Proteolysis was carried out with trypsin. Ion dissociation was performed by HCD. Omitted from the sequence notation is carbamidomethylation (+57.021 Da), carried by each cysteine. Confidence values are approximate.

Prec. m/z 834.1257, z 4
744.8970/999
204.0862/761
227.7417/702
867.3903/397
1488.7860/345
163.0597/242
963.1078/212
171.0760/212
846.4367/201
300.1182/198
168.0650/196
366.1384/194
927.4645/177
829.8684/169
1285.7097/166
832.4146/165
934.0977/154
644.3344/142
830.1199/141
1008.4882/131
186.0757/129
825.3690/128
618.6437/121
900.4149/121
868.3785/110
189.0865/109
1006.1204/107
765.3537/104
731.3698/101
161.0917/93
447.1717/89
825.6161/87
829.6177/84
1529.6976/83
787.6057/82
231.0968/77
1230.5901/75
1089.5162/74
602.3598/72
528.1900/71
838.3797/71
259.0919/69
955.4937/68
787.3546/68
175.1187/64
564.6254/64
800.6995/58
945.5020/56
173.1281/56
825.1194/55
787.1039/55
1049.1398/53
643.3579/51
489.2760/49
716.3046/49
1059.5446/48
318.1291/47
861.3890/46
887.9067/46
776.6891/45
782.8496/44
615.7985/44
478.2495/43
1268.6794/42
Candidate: STEESTVSNATSVEHSSAPSDGSMSHELSNLR (prob. 99%)
Modifications: none; Formula: C132H213N41O58S; Bonds covered: 14 of 31; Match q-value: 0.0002
Ions assigned: y1 175.12, y4 489.28, y5 602.36, y8 955.49, y8^2 478.25, y11 1230.59, y11^2 615.80, y14 1529.70, y14^2 765.35, y17^2 887.91, y22^3 776.69, y24^3 838.38, y26^3 900.41, y27^3 934.10, y28^3 963.11, y29^3 1006.12, y30^3 1049.14, y30^4 787.10, b2 189.09, b3 318.13, b4 447.17, b2-18 171.08, b3-18 300.12, b7-18 716.30, a2 161.09, precursor-18^4 829.62, precursor-17^4 829.87, y30^4+i 787.35, y30^4+2i 787.61, precursor-17^4+i 830.12